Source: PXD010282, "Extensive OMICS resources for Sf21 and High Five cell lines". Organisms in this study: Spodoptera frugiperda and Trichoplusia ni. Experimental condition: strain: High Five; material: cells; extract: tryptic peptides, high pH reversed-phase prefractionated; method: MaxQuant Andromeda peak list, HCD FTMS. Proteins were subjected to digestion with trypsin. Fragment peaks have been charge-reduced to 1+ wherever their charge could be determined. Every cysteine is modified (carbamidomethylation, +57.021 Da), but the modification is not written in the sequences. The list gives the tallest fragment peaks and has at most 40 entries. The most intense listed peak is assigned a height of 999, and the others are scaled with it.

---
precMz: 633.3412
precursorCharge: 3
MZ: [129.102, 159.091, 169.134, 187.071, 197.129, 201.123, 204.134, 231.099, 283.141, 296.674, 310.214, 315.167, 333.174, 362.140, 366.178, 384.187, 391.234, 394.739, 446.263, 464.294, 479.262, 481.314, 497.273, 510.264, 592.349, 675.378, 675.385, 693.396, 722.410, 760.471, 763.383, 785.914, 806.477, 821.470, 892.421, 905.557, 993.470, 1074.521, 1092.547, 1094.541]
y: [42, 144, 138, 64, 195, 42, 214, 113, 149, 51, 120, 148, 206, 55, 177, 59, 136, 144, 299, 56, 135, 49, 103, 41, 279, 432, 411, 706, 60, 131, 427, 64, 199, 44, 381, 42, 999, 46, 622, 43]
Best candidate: PVLPGQTLVTEMWLEGK 99%
Precursor error: -0.1 ppm
Intensity explained: 81%
Bond coverage: 12 of 16
Organism: Trichoplusia ni
Residues whose order the peaks leave open: P1-V2, P4-G5, M12-W13, G16-K17
Peak labels:
  993.47 y8
  693.40 b7
  1092.55 y9
  763.38 y6
  675.39 b7-H2O
  892.42 y7
  446.26 y4
  592.35 b6
  204.13 y2
  333.17 y3
  806.48 b8
  197.13 b2
  283.14 int PGQ
  315.17 y3-H2O
  159.09 imm W
  169.13 a2
  310.21 b3
  231.10 int TE
  497.27 int PGQTL
  187.07 int EG
  785.91 y14-H2O^2
  384.19 int PGQT
  464.29 b5
  362.14 int TEM
  1074.52 y9-H2O
  905.56 b9
  201.12 int VT
  129.10 y1-H2O